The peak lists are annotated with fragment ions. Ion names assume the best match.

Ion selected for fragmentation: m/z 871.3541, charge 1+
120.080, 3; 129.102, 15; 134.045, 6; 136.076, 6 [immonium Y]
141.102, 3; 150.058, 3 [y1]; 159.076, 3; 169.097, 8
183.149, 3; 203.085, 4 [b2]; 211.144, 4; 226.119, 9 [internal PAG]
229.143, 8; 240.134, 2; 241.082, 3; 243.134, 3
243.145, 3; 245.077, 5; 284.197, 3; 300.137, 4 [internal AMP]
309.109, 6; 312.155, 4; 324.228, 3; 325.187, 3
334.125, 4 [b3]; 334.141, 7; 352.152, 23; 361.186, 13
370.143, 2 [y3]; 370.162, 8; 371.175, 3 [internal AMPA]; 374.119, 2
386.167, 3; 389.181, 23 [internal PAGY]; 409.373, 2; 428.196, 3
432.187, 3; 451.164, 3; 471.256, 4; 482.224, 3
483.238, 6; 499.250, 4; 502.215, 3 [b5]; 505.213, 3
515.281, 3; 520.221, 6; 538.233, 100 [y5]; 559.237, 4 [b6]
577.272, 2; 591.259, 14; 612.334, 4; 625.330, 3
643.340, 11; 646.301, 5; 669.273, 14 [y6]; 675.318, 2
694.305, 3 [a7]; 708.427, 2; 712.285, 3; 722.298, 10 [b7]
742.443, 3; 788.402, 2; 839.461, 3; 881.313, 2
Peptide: MAMPAGYM (0.99)
Mass error: +3.5 ppm
Intensity explained: 44%
Cleavages seen: 5 of 7
From protein: Stromal membrane-associated protein 2 (SMAP2, Q8WU79)
Location: 333-340
Measured neutral mass: 870.347 Da
Stretches of unproven order: M1-A2, P4-A5

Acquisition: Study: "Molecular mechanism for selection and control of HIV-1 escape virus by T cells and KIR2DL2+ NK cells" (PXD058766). The study covers Homo sapiens and Human immunodeficiency virus 1. Experimental condition: strain: CD4.221-C*12:02; material: B lymphoblastoid cells; treatment: HIV-1 NL4-3 PolV472A infection; genotype: virus Pol V472A mutant; time: 3 days post infection; extract: HLA class I peptides (W6/32 immunoprecipitation); fraction: odd fraction pool. No protease was used to prepare these peptides. Instrument for these spectra: Q Exactive HF.